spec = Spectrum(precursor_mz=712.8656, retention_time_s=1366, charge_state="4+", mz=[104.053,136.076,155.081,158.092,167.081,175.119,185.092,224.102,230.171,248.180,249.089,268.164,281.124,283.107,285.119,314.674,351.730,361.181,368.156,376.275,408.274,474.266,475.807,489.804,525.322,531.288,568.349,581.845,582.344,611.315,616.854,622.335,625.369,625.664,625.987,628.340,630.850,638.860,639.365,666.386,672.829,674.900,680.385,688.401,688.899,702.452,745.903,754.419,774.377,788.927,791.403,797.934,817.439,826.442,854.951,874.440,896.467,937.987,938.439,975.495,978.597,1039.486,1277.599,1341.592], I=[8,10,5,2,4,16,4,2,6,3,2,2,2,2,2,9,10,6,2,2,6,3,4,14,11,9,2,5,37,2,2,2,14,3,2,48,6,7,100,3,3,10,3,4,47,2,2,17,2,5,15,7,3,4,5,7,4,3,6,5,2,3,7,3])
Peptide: [TMT6plex]-K[TMT6plex]DLYANNVMSGGTTM[Oxidation]YPGIADR
Probability correct: 99%
Other contenders: n/a
Modifications: a TMT 6/10/11-plex tag on the N-terminus, a TMT 6/10/11-plex tag on K1 and oxidation on M15; Chemical formula: C117[13C]8H200N30[15N]2O39S2; Theoretical neutral mass: 2847.4301 Da; Precursor mass error: +1.1 ppm; Residues the ladder does not order: K1-D2, A20-D21
Marked peaks: imm(M) (104.05); imm(Y) (136.08); PG internal (155.08); y1-NH3+ (158.09); y1+ (175.12); cleaved tag (230.17); TM[Oxidation] internal (249.09); PGI internal (268.16); y6++ (314.67); b2++ (351.73); y3+ (361.18); b3++ (408.27); y4+ (474.27); b4++ (489.80); b5++ (525.32); y5+ (531.29); b6++ (582.34); y6-NH3+ (611.32); y6+ (628.34); b7-NH3++ (630.85); b7++ (639.37); b8-NH3++ (680.39); b8++ (688.90); b2+ (702.45); b9-NH3++ (745.90); b9++ (754.42); y7-NH3+ (774.38); b10-H2O++ (788.93); y7+ (791.40); b10++ (797.93); b11-H2O++ (817.44); b11++ (826.44); b12++ (854.95); y8-CH4SO+ (874.44); b13-H2O++ (896.47); y8+ (938.44); b4+ (978.60); y9+ (1039.49)

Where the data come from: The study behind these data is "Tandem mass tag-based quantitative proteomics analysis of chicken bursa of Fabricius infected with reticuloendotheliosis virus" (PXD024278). The origin of the sample is Gallus gallus. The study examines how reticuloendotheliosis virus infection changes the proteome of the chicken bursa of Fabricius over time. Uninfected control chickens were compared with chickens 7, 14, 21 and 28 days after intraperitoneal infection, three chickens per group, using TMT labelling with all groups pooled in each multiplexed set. Recorded for this sample: strain: specific-pathogen-free chicken; material: bursa of Fabricius; fraction: 8. The proteins had been digested by trypsin. MS instrument: Q Exactive Plus | fragmentation: HCD.